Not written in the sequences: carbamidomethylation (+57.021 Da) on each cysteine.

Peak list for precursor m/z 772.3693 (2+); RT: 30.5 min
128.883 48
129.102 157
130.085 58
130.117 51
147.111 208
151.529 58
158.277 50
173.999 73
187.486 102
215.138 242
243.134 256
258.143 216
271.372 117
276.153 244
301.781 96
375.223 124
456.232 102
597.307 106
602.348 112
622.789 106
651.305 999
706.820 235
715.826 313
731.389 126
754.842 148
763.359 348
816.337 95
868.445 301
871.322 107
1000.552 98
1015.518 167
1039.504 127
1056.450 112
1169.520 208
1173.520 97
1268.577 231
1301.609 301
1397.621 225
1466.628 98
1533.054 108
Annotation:
147.111	y(1)
276.153	y(2)
375.223	y(3)
602.348	y(5)
731.389	y(6)
868.445	y(7)
1015.518	y(8)
622.789	y(10)++
1301.609	y(11)
651.305	y(11)++
715.826	y(12)++
243.134	b(2)
1056.450	b(9)
1169.520	b(10)
1268.577	b(11)
1397.621	b(12)
129.102	y(1)-H2O
130.085	y(1)-NH3
258.143	y(2)-H2O
706.820	y(12)-H2O++
215.138	a(2)
763.359	p-H2O++
Candidates:
  LEGNDFHENLVEK - 99%
Mods: none
Theoretical neutral mass: 1542.7314 Da
Share of listed intensity explained: 76%
Backbone bonds with an ion: 11 of 12
Neutral mass: 1542.724 Da
Stretches of unproven order: N4-D5

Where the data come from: Experimental condition: run type: standard. Fragmentation used: HCD. Material: synthetic peptides.